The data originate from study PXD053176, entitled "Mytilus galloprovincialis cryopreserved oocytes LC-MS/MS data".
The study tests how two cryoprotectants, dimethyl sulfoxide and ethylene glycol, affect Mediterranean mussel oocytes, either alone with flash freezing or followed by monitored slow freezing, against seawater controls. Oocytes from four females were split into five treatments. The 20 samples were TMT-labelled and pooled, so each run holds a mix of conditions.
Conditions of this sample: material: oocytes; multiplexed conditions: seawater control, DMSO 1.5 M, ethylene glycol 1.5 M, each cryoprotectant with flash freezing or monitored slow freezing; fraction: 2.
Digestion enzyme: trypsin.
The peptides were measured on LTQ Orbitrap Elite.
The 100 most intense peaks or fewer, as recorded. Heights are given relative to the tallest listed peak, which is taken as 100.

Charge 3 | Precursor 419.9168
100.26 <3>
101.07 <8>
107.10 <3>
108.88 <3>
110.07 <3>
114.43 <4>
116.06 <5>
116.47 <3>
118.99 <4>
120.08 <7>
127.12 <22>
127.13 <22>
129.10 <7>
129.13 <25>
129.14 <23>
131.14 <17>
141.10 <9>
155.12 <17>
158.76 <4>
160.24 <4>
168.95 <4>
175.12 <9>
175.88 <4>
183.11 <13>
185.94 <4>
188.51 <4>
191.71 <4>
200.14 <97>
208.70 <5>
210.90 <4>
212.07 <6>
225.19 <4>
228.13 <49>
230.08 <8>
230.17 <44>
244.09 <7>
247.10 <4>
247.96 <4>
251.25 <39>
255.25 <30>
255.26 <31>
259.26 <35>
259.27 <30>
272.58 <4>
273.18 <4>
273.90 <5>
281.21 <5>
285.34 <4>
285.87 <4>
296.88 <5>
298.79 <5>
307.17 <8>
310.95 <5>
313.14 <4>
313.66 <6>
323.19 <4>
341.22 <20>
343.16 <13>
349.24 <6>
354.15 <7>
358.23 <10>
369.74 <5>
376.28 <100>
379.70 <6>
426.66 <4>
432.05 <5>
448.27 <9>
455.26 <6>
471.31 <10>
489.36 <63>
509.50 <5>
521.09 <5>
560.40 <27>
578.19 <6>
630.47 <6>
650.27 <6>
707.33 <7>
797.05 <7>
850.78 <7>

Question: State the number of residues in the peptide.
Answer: 9 residues in total.

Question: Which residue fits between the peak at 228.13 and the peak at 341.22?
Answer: The gap equals 113.09 and corresponds to leucine or isoleucine (L/I), which has a residue mass of 113.08.

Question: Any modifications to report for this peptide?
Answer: Yes. The peptide carries the following: a TMT 6/10/11-plex tag on K9.

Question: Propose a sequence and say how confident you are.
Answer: NIINDQALK(tmt)
Probability: 99%
Other possibilities: nothing close

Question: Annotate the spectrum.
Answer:
imm Q	101.07
reporter ion	127.12
reporter ion	127.13
reporter ion	129.13
reporter ion	129.14
reporter ion	131.14
a2	200.14
b2	228.13
cleaved tag	230.17
b3	341.22
IND internal	343.16
y1	376.28
b4	455.26
y2	489.36
y3	560.40

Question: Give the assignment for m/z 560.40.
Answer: It is y3 at m/z 560.40: the last 3 residues (ALK), charge 1+.

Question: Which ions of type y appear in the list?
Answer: y1, y2 and y3.